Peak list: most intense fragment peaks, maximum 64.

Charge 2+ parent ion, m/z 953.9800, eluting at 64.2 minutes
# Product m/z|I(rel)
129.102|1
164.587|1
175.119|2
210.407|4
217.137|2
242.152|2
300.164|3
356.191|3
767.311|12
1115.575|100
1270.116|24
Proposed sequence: LQNMGFTPAGEVWVTTR (confidence 90%)
PTMs: none; Elemental formula: C85H131N23O25S; Matched intensity: 69%; Backbone bonds with an ion: 4 of 16; Source protein: Photosystem II stability/assembly factor (CHLRE_06g273700v5, A0A2K3DNI1); Location: 287-303; Precursor neutral mass: 1905.945 Da
Assignments: 175.119 y(1) | 242.152 b(2) | 356.191 b(3) | 1115.575 y(10)

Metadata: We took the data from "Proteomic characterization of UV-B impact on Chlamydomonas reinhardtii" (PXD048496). The sample analysed here came from Chlamydomonas reinhardtii. The sample: material: cells, membrane-enriched pellet; treatment: UV-B; time: 16 h; medium: High Salt Medium. For digestion, trypsin was used. The peptides were measured on Q Exactive HF.